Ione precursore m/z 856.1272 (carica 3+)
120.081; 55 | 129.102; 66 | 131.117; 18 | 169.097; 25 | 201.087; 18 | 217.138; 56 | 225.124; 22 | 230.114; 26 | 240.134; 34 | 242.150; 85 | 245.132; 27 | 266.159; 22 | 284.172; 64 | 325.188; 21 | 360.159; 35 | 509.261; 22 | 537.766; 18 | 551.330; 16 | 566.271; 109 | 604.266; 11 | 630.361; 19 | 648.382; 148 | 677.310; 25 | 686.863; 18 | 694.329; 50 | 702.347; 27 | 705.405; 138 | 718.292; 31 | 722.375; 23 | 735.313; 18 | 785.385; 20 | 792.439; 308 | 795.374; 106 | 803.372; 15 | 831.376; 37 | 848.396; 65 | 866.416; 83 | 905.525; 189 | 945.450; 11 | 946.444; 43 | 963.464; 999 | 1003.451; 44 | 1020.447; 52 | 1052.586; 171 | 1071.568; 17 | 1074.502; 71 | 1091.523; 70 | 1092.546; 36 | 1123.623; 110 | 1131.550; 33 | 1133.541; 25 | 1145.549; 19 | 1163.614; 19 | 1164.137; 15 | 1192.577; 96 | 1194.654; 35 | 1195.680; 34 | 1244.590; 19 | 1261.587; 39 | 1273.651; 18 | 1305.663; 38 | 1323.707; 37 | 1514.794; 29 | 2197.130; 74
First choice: IQKPSLGFAETAEAAFLSGPPAVHK, confident
Modified residues: none | Formula: C118H184N30O34 | Monoisotopic mass: 2565.3591 Da | Precursor mass error: +0.3 ppm | Matched intensity: 38% | Cleavages seen: 13 of 24 | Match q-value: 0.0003 | Residues whose order the peaks leave open: I1-Q2, P4-E10, T11-A12, P21-V23, H24-K25
Annotation:
120.081; 55 [Imm-F] | 129.102; 66 [y1-H2O] | 131.117; 18 [unknown] | 169.097; 25 [unknown] | 201.087; 18 [unknown] | 217.138; 56 [unknown] | 225.124; 22 [b2-NH3] | 230.114; 26 [unknown] | 240.134; 34 [unknown] | 242.150; 85 [b2] | 245.132; 27 [unknown] | 266.159; 22 [y2-H2O] | 284.172; 64 [y2] | 325.188; 21 [unknown] | 360.159; 35 [unknown] | 509.261; 22 [unknown] | 537.766; 18 [unknown] | 551.330; 16 [y5] | 566.271; 109 [unknown] | 604.266; 11 [unknown] | 630.361; 19 [unknown] | 648.382; 148 [y6] | 677.310; 25 [unknown] | 686.863; 18 [b13²⁺] | 694.329; 50 [unknown] | 702.347; 27 [unknown] | 705.405; 138 [y7] | 718.292; 31 [unknown] | 722.375; 23 [b14²⁺] | 735.313; 18 [unknown] | 785.385; 20 [unknown] | 792.439; 308 [y8] | 795.374; 106 [unknown] | 803.372; 15 [unknown] | 831.376; 37 [unknown] | 848.396; 65 [unknown] | 866.416; 83 [unknown] | 905.525; 189 [y9] | 945.450; 11 [unknown] | 946.444; 43 [unknown] | 963.464; 999 [unknown] | 1003.451; 44 [unknown] | 1020.447; 52 [unknown] | 1052.586; 171 [y10] | 1071.568; 17 [b10] | 1074.502; 71 [unknown] | 1091.523; 70 [unknown] | 1092.546; 36 [unknown] | 1123.623; 110 [y11] | 1131.550; 33 [unknown] | 1133.541; 25 [unknown] | 1145.549; 19 [unknown] | 1163.614; 19 [unknown] | 1164.137; 15 [unknown] | 1192.577; 96 [unknown] | 1194.654; 35 [y12] | 1195.680; 34 [unknown] | 1244.590; 19 [unknown] | 1261.587; 39 [unknown] | 1273.651; 18 [unknown] | 1305.663; 38 [unknown] | 1323.707; 37 [y13] | 1514.794; 29 [b15] | 2197.130; 74 [y22]

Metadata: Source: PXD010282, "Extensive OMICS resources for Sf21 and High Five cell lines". Organisms in this study: Spodoptera frugiperda and Trichoplusia ni. Sample details: strain: High Five; material: cells; extract: tryptic peptides, high pH reversed-phase prefractionated; method: MaxQuant Andromeda peak list, HCD FTMS. enzyme=trypsin. Processing: isotope clusters collapsed and converted to charge 1; other peaks left as measured.